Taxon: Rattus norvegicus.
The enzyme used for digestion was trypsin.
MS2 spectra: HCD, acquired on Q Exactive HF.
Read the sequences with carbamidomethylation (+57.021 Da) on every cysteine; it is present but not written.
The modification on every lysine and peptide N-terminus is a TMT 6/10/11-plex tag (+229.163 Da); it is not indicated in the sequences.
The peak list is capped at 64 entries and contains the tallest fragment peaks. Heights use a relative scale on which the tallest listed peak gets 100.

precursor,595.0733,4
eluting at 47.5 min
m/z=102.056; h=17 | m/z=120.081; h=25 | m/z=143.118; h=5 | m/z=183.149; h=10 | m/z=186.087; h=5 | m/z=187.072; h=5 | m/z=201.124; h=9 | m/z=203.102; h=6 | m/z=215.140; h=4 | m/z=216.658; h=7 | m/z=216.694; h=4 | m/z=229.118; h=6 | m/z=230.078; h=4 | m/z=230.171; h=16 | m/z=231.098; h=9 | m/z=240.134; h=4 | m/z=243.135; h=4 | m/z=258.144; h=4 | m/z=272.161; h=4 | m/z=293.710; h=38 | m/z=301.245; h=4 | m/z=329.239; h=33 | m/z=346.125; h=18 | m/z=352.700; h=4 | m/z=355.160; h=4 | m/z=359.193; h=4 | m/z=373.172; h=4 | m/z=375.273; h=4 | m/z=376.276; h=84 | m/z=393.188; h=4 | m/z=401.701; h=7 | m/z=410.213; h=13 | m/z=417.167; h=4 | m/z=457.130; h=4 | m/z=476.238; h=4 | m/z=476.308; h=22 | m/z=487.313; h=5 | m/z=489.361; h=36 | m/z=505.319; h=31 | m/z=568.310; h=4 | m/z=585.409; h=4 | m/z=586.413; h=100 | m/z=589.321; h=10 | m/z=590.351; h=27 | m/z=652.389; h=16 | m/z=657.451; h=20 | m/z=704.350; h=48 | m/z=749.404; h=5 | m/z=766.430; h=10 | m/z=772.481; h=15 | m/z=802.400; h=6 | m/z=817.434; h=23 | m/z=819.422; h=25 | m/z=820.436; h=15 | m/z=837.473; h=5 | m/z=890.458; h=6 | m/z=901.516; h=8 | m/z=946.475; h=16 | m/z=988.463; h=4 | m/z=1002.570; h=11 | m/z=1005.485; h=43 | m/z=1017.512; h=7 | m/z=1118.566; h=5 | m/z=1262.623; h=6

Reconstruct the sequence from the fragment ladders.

Precursor m/z 595.0733 at 4+ works out to 2376.264 Da neutral mass.

Reading from the C-terminal end, the y series starts at water plus a proton (19.018):
y1 376.276: +357.258 = K(+229.16)
y2 489.361: +113.085 = L/I
y3 586.413: +97.052 = P
y4 657.451: +71.038 = A
y5 772.481: +115.030 = D
y6 901.516: +129.035 = E
y7 1002.570: +101.054 = T
Beyond the last y ion, up to the whole peptide (MH+): 1374.70 = residues not identified by this step

b ladder, starting at 1.007 for a proton, read from the N-terminus:
b1 329.239: +328.232 = V with the terminal +229.16
b2 476.308: +147.069 = F
b3 590.351: +114.043 = N
b5 819.422: +229.071 = a gap, perhaps D + N
b6 890.458: +71.036 = A
b7 1005.485: +115.027 = D
b8 1118.566: +113.081 = L/I
b10 1262.623: +144.057 = a gap, perhaps G + S

Between the cleavages of b 1262.623 and y 1002.570, by the precursor mass: 113.09 = L/I

What the steps support is VFN[229.071]ADL[144.057]LTEDAPLK; they leave the rest open. Each L may be isoleucine.

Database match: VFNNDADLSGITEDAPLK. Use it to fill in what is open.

The gap of 229.071 is ND, calculated 229.070.
The gap of 144.057 is SG, calculated 144.053.
Whole peptide: calculated 2376.258 Da, measured 2376.264.

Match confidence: 99%
Fragment annotation: 376.276 [y_1 +K]; 489.361 [y_2 +L]; 586.413 [y_3 +P]; 293.710 [y_3^2]; 657.451 [y_4 +A]; 772.481 [y_5 +D]; 901.516 [y_6 +E]; 1002.570 [y_7 +T]; 329.239 [b_1 +V]; 476.308 [b_2 +F]; 590.351 [b_3 +N]; 819.422 [b_5 +ND]; 890.458 [b_6 +A]; 1005.485 [b_7 +D]; 1118.566 [b_8 +L]; 1262.623 [b_10 +SG]; 802.400 [b_5-NH3]; 988.463 [b_7-NH3]; 301.245 [a_1]; 187.072 [DA internal]; 201.124 [LS internal]; 203.102 [TE-CO internal]; 215.140 [IT internal]; 229.118 [DL internal]; 230.078 [ND internal]; 231.098 [TE internal]; 240.134 [LSG-H2O internal]; 258.144 [LSG internal]; 272.161 [GIT internal]; 346.125 [TED internal]; 359.193 [SGIT internal]; 373.172 [DLSG internal]; 102.056 [imm(E)]; 120.081 [imm(F)]; 230.171 [cleaved tag]